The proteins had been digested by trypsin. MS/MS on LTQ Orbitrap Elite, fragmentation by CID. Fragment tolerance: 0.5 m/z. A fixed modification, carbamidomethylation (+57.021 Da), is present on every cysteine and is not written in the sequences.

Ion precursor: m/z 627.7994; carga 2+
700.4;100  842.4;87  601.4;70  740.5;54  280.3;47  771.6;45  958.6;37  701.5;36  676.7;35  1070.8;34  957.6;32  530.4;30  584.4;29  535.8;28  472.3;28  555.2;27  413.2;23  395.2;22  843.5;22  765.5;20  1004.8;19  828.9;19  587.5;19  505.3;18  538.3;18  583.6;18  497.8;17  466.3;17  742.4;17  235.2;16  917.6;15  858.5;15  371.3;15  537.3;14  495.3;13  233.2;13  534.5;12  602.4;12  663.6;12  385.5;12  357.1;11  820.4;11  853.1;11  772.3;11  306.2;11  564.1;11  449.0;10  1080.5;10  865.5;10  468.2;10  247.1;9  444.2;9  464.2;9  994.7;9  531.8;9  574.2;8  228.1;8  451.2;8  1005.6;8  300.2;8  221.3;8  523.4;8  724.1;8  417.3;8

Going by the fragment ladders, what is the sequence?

Precursor at m/z 627.7994 and 2+, hence neutral mass 1253.584 Da.

Start at 19.018 (water plus a proton) and follow the y series from the C-terminus:
y 472.3: +453.3 = residues not identified by this step
y 601.4: +129.1 = E
y 700.4: +99.0 = V
y 771.6: +71.2 = A
y 842.4: +70.8 = A
y 957.6: +115.2 = D
y 1070.8: +113.2 = L/I
MH+ minus the last y ion: 183.8 = possibly A + L/I, or P + S

b series (read from the N-terminus; start 1.007, a proton):
b 413.2: +412.2 = residues not identified by this step
b 555.2: +142.0 = a gap consistent with A + A
b 1080.5: +525.3 = residues not identified by this step
(MH+ - H2O) less the final b ion: 156.1 = R

The complement of y 472.3 lies 297.2 from b 1080.5: possibly C(+57.02) + H

That gives [183.8 Da]LDAAVE[297.2 Da]R; these steps do not settle the rest. Mass does not tell L from I, so L stands for either.

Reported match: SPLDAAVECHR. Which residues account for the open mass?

183.8 Da is SP, whose residues add up to 184.085.
297.2 Da is C[Carbamidomethyl]H, whose residues add up to 297.090.
Its calculated mass is 1253.582 Da, and the precursor gives 1253.584.

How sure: almost certain, 99%
Assignments:
472.3,y3
601.4,y4
700.4,y5
771.6,y6
842.4,y7
957.6,y8
1070.8,y9
535.8,y9(2+)
413.2,b4
555.2,b6
1080.5,b10
280.3,b3-18
466.3,b5-18
537.3,b6-18
765.5,b8-18
584.4,y10(2+) or y4-17
602.4,y4 iso1
701.5,y5 iso1
843.5,y7 iso1